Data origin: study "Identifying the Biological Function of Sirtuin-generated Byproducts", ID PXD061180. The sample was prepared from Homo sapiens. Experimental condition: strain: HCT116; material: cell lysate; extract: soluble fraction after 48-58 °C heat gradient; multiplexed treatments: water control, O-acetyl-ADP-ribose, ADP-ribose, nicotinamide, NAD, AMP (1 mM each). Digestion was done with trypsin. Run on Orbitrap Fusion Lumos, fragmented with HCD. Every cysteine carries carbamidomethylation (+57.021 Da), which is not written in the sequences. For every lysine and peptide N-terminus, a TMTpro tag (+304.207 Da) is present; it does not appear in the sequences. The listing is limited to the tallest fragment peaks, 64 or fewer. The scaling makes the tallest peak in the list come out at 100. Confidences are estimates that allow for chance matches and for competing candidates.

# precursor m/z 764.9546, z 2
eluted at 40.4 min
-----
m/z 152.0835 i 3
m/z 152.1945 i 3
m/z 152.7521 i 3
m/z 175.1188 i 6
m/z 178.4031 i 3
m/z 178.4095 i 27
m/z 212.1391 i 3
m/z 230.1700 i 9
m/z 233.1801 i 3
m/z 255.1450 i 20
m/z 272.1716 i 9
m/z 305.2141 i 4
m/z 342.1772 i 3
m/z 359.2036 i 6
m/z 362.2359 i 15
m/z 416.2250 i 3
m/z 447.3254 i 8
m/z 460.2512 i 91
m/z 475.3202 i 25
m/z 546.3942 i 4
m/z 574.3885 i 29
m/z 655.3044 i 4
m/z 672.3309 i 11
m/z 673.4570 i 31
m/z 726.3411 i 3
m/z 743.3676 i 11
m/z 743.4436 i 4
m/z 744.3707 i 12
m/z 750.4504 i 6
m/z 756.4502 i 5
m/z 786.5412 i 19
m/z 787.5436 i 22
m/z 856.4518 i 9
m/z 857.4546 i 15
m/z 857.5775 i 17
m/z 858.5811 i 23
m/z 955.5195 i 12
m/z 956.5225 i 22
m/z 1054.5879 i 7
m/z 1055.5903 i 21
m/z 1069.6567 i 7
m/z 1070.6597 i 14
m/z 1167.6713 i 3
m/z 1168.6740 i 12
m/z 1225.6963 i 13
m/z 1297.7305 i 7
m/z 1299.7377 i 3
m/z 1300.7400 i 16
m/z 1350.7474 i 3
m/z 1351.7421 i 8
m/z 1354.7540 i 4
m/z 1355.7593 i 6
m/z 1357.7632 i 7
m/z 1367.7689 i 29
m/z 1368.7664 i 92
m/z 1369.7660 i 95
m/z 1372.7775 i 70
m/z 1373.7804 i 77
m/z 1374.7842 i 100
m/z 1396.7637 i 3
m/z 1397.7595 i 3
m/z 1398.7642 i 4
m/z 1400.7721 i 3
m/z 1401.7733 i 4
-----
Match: GLVVIAPDTSPR
Confidence in the match: high, 99%
Close rivals: none in contention
Calculated mass: 1527.8945 Da; Mass error: +0.1 ppm; Cleavages seen: 10 of 11; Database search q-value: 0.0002; Observed mass: 1527.895 Da; Residues the ladder does not order: P7-D8
Fragment annotation: 175.1188 (y1), 255.1450 (y2-NH3), 272.1716 (y2), 305.2141 (whole tag), 342.1772 (y3-NH3), 359.2036 (y3), 362.2359 (b1), 447.3254 (a2), 460.2512 (y4), 475.3202 (b2), 546.3942 (a3), 574.3885 (b3), 655.3044 (y6-NH3), 672.3309 (y6), 673.4570 (b4), 726.3411 (y7-NH3), 743.3676 (y7), 786.5412 (b5), 856.4518 (y8), 857.5775 (b6), 955.5195 (y9), 1054.5879 (y10), 1069.6567 (b8), 1167.6713 (y11)